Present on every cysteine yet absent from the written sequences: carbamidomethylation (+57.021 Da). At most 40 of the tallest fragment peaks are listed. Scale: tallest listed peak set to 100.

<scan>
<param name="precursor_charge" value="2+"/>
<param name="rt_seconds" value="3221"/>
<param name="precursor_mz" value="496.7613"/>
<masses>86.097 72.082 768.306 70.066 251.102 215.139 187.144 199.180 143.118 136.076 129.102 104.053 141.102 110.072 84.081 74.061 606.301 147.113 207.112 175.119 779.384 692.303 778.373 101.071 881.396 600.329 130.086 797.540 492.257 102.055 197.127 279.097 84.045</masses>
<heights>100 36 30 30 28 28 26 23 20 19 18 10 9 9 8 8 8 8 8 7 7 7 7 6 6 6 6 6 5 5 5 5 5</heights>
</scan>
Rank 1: LTATNPYGR
Chance of being right: 98%
PTMs: none
Precursor mass error: -0.7 ppm
Intensity explained: 47%
Backbone bonds with an ion: 4 of 8
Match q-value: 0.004
Precursor neutral mass: 991.508 Da
Fragment matches: 86.097 L/I immonium | 70.066 P immonium | 215.139 b2 | 187.144 a2 | 136.076 Y immonium | 74.061 T immonium | 606.301 y5 | 175.119 y1 | 492.257 y4 | 197.127 b2-H2O

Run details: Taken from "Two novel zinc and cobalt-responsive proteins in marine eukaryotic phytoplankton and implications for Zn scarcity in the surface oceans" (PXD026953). The sample: organism: Thalassiosira pseudonana; strain: CCMP1335; material: whole cells; treatment: zinc added (no cobalt); time: log phase; medium: EDTA-buffered trace metal seawater medium. Proteolysis was carried out with trypsin. MS instrument: Q Exactive.